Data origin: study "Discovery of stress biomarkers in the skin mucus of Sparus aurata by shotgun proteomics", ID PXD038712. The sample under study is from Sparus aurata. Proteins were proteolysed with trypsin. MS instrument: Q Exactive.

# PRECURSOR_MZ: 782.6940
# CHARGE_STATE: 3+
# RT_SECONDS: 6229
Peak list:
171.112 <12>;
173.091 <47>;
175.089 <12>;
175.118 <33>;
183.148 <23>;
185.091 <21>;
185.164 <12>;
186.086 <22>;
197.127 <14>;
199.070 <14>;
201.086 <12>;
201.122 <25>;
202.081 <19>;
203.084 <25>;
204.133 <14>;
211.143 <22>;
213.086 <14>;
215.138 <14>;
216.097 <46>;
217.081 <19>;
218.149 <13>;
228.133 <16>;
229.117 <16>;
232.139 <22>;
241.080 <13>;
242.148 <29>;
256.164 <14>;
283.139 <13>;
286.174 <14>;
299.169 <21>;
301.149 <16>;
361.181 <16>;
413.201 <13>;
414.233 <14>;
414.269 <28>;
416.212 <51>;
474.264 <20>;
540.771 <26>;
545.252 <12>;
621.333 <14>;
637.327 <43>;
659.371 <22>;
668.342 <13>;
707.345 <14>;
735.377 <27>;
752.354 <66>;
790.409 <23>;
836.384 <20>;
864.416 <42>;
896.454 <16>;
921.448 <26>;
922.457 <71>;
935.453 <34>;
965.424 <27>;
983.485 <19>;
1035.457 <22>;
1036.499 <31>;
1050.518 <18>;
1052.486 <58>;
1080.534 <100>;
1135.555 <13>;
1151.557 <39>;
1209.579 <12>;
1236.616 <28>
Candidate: VAAHQAEEESEETAENFLEGR - 90%
Modifications: none
Chemical formula: C97H148N28O40
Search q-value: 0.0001
Protein match: VPS37A subunit of ESCRT-I (VPS37A, A0A671U0C2)
Residues: 342-362
Precursor neutral mass: 2345.060 Da
Order not shown by the fragments: V1-A2, H4-E7, S10-E12
Matched peaks:
  171.11 b2
  175.12 y1
  232.14 y2
  242.15 b3
  361.18 y3
  474.26 y4
  621.33 y5
  707.35 b7
  735.38 y6
  836.38 b8
  864.42 y7
  935.45 y8
  965.42 b9
  1036.50 y9